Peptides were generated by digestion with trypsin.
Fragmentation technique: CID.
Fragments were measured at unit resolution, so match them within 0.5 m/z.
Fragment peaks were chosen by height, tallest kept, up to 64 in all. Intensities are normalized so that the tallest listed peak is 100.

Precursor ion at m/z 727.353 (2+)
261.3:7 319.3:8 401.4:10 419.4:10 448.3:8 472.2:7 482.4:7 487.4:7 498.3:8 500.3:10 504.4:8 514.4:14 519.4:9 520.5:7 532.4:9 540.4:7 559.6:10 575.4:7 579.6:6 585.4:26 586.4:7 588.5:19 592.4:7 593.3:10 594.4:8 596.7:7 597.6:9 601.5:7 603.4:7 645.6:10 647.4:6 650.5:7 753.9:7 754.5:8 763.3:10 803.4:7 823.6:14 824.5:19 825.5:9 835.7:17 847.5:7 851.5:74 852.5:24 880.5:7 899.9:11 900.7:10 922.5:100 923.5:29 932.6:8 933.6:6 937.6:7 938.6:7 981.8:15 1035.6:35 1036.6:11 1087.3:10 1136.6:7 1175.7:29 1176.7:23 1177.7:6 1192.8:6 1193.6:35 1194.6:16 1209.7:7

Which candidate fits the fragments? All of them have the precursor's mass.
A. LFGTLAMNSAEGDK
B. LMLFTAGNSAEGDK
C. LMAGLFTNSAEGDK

A
Matched b and y ions per candidate: 14 for A, 5 for B and 5 for C.

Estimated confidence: 0.99
Identified fragments: 261.3 [b2]; 319.3 [y3]; 401.4 [b4-H2O]; 419.4 [b4]; 448.3 [y4]; 504.4 [a5]; 514.4 [b5-H2O]; 519.4 [y5]; 532.4 [b5]; 575.4 [a6]; 585.4 [b6-H2O]; 586.4 [b6-H2O isotope]; 597.6 [y12^2+]; 603.4 [b6]; 851.5 [y8]; 852.5 [y8 isotope]; 922.5 [y9]; 923.5 [y9 isotope]; 1035.6 [y10]; 1036.6 [y10 isotope]; 1136.6 [y11]; 1175.7 [b12-NH3 or y12-H2O]; 1192.8 [b12]; 1193.6 [y12]; 1194.6 [y12 isotope]